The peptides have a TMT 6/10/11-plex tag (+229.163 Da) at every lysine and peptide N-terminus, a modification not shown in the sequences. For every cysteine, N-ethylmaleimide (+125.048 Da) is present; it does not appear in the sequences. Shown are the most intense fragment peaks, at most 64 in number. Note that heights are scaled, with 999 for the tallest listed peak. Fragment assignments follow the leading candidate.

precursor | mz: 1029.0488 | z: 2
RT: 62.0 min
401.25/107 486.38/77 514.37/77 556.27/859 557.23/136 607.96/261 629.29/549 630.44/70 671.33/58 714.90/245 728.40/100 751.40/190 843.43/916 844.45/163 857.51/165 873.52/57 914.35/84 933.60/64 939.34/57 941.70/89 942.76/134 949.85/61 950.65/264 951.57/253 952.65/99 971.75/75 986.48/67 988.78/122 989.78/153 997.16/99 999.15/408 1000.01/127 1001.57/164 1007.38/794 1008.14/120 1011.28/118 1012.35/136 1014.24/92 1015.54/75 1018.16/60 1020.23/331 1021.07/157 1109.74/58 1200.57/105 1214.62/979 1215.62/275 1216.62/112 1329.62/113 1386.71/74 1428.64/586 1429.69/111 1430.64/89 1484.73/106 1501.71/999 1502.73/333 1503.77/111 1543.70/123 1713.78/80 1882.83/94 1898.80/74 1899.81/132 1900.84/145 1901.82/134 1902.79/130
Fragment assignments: 1501.71 [b9]; 1214.62 [y7]; 843.43 [b6]; 556.27 [y4]; 1428.64 [y9]; 629.29 [b4]; 1502.73 [b9 M+1]; 1020.23 [prec-H2O(2+)]; 1215.62 [y7 M+1]; 607.96 [y7(2+)]; 714.90 [y9(2+)]; 751.40 [b9(2+)]; 857.51 [y6 or y12(2+)]; 844.45 [b6 M+1]; 557.23 [y4 M+1]; 1543.70 [y10]; 1329.62 [y8]; 1429.69 [y9 M+1]; 401.25 [b2]; 1484.73 [b9-NH3]; 1200.57 [b7]; 728.40 [b5]; 1882.83 [b12]; 1713.78 [y12]; 486.38 [a3]; 514.37 [b3]; 1386.71 [b8]; 630.44 [b4 M+1]; 671.33 [y5]
What it could be: {"NGIDVDKWDYFAR": "confident, 99%"}
Monoisotopic mass: 2056.0784 Da | Bonds covered: 10 of 12 | Neutral mass: 2056.083 Da | Order not shown by the fragments: Y10-A12

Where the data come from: The sample was sourced from Mus musculus. Enzymatic digestion was performed using trypsin. Fragmentation was carried out by CID, with LTQ Orbitrap Velos as the instrument. Fragment tolerance: 0.5 m/z.